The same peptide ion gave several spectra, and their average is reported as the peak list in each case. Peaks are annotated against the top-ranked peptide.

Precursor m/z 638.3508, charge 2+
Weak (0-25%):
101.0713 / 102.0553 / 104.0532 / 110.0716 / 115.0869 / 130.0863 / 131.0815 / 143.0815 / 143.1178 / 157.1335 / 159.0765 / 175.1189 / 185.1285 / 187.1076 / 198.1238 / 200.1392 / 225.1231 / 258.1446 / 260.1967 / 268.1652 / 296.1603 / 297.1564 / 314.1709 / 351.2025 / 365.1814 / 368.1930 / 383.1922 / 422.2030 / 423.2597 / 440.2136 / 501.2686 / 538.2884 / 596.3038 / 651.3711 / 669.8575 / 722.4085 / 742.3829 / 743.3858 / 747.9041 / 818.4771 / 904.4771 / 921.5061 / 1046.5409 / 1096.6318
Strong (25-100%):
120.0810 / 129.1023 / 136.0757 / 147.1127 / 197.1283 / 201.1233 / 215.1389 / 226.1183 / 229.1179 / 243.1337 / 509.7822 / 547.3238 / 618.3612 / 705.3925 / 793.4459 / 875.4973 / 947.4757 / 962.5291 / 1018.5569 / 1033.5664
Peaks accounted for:
* 509.78 = y9^2
* 147.11 = y1
* 793.45 = y7
* 129.10 = y1-H2O
* 1018.56 = y9
* 136.08 = imm Y
* 538.29 = y4
* 501.27 = y9-NH3^2
* 130.09 = y1-NH3
* 268.17 = int. GLP
* 423.26 = y3
* 258.14 = b3
* 297.16 = int. PQA
* 722.41 = y6
* 101.07 = imm Q
* 921.51 = y8
* 260.20 = y2
* 596.30 = int. PQAALN(+0.98)
* 651.37 = y5
* 368.19 = int. PQAA
* 904.48 = y8-NH3
Sequence: SGLPQAALN(+0.98)YIK 0.99
Modifications: deamidation on N9; Calculated mass: 1274.6871 Da; Protein's organism: Escherichia coli; Order not shown by the fragments: S1-L3

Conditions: Organism of origin: Escherichia coli. Method used for fragmentation: HCD.